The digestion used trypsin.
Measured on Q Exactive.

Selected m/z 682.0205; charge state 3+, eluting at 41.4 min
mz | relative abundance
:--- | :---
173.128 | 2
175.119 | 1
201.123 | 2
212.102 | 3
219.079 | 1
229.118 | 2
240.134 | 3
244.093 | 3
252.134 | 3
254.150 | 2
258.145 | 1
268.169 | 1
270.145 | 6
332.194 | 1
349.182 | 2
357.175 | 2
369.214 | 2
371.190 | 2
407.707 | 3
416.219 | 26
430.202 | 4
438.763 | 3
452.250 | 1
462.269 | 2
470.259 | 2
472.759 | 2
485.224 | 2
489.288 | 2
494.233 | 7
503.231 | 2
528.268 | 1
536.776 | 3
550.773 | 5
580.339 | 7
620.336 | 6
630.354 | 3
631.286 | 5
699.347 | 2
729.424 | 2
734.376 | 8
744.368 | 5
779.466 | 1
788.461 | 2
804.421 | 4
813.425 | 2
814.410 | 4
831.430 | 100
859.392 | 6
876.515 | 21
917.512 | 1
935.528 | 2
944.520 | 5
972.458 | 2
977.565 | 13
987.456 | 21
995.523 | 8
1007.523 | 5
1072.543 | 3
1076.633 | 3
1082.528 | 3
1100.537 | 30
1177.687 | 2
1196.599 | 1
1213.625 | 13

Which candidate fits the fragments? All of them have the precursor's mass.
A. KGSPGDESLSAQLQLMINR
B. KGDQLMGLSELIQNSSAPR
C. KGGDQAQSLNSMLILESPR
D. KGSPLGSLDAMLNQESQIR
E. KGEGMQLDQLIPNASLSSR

Option: E; peptide: KGEGMQLDQLIPNASLSSR.

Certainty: confident, 98%
Fragment assignments:
mz,ion
173.128,int(SL-CO)
175.119,y_1
201.123,int(SL)
212.102,int(PN)
229.118,int(LD)
244.093,int(DQ)
349.182,y_3
357.175,int(QLD)
407.707,y_8-NH3++
416.219,y_8++
430.202,b_8++
462.269,y_4
470.259,int(LDQL)
472.759,y_9++
494.233,b_9++
503.231,b_5
550.773,b_10++
620.336,y_6
631.286,b_6
734.376,y_7
744.368,b_7
813.425,y_8-H2O
814.410,y_8-NH3
831.430,y_8
859.392,b_8
944.520,y_9
987.456,b_9
1072.543,a_10
1082.528,b_10-H2O
1100.537,b_10
1196.599,b_11-NH3
1213.625,b_11